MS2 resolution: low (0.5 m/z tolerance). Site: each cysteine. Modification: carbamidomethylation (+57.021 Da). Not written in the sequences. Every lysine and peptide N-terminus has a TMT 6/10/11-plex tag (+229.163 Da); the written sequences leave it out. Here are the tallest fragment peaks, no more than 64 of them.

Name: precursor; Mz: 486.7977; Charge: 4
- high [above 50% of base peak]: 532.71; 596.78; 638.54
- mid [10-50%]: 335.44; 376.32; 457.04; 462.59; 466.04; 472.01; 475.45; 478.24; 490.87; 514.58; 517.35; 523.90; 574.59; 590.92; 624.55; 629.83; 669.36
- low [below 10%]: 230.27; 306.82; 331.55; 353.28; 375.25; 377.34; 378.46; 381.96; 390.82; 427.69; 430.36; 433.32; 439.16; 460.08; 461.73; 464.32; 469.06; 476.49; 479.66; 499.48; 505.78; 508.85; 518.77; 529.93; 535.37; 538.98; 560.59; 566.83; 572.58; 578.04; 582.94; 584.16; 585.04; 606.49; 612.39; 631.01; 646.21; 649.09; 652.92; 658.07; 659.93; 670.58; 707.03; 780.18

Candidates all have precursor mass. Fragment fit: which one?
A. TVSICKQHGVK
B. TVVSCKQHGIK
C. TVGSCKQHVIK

Option A: TVSICKQHGVK. Counting the matched b and y ions gives 19 for A, 8 for B and 8 for C.

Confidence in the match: near certain
Peak annotations:
  638.54 b7^2
  532.71 y3 or y10-18^3
  574.59 b6^2
  472.01 b8^3
  475.45 y2
  376.32 y1
  523.90 b10^3
  335.44 y4^2
  517.35 b3
  490.87 b9^3
  669.36 y4
  658.07 y7^2
  578.04 y6^2
  476.49 y2 13C
  377.34 y1 13C
  707.03 b8^2
  430.36 b2
  612.39 b4-18